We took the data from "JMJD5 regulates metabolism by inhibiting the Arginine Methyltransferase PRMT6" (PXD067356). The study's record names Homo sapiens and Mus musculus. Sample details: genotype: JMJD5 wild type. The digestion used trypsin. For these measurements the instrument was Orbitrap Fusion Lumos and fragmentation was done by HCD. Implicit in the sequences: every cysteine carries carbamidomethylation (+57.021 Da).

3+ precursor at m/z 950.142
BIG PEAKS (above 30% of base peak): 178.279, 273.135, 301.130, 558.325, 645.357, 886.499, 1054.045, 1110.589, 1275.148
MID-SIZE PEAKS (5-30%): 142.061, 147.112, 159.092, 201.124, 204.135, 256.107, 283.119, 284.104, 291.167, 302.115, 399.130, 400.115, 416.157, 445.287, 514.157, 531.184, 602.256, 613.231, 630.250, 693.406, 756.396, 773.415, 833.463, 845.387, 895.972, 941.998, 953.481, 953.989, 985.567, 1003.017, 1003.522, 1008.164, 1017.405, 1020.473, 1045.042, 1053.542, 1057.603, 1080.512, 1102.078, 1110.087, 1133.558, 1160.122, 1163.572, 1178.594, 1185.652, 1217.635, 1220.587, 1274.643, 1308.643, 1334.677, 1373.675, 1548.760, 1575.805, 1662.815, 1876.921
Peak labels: {"147.112": "y_1", "204.135": "y_2", "291.167": "y_3", "558.325": "y_6", "645.357": "y_7", "773.415": "y_8", "886.499": "y_9", "985.567": "y_10", "1185.652": "y_12", "895.972": "y_17²⁺", "953.481": "y_18²⁺", "1003.017": "y_19²⁺", "1053.542": "y_20²⁺", "1110.087": "y_21²⁺", "1274.643": "y_24²⁺", "301.130": "b_2", "416.157": "b_3", "531.184": "b_4", "630.250": "b_5", "756.396": "y_8-NH3", "1045.042": "y_20-NH3²⁺", "283.119": "b_2-H2O", "284.104": "b_2-NH3", "399.130": "b_3-NH3", "514.157": "b_4-NH3", "613.231": "b_5-NH3", "273.135": "a_2", "602.256": "a_5", "201.124": "internal-TV", "302.115": "internal-WD", "159.092": "Imm-W", "1003.522": "y_19²⁺ isotope"}
Peptide call: NWDDVLTVDYTRNAEAVLQSPGLSGK (prob. 0.99)
Modifications: none
Formula: C124H194N34O43
Calculated monoisotopic mass: 2847.4039 Da
Bonds covered: 17 of 25
Protein: Protein flightless-1 homolog (FLII, Q13045)
Species: Homo sapiens
Order not shown by the fragments: N1-W2, Y10-A14, E15-A16, P21-L23